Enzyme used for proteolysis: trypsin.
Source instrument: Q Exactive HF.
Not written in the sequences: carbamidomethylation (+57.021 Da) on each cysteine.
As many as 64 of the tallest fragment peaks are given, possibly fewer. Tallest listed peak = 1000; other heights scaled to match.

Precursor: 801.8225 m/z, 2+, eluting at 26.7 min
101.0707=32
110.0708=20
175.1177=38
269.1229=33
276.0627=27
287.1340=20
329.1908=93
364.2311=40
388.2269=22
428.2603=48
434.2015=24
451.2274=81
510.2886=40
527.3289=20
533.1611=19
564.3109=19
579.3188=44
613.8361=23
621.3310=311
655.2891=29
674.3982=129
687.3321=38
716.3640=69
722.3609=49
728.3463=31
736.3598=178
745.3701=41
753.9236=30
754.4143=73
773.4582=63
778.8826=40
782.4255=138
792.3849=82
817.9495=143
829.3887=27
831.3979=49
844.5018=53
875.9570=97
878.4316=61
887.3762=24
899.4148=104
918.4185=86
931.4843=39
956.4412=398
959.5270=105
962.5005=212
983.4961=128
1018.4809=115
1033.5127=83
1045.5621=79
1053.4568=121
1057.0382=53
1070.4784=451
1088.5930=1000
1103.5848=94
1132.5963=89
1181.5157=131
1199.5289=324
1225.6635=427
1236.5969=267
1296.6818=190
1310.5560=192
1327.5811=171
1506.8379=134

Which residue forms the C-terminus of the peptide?
Arginine, R.

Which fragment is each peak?
y1 at 175.1177, y3 at 451.2274, y4 at 564.3109, y5 at 621.3310, y6 at 736.3598, y7 at 899.4148, y8 at 956.4412, y9 at 1070.4784, y10 at 1199.5289, y11 at 1327.5811, b2 at 276.0627, b4 at 533.1611, y2-NH3 at 287.1340, y3-NH3 at 434.2015, y9-NH3 at 1053.4568, y10-H2O at 1181.5157, y11-NH3 at 1310.5560, y11-H2O(2+) at 655.2891, imm(Q) at 101.0707

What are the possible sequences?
{"DCQENGYDGIFER": 0.99}

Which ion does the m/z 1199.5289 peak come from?
You are looking at y10 at m/z 1199.5289, which corresponds to the last 10 residues (ENGYDGIFER), charge 1+.

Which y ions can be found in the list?
y1, y3, y4, y5, y6, y7, y8, y9, y10 and y11.

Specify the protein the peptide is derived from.
Uncharacterized protein (PPAR00522_LOCUS66, A0A7S0UM08, Polytomella parva), residues 113 to 125.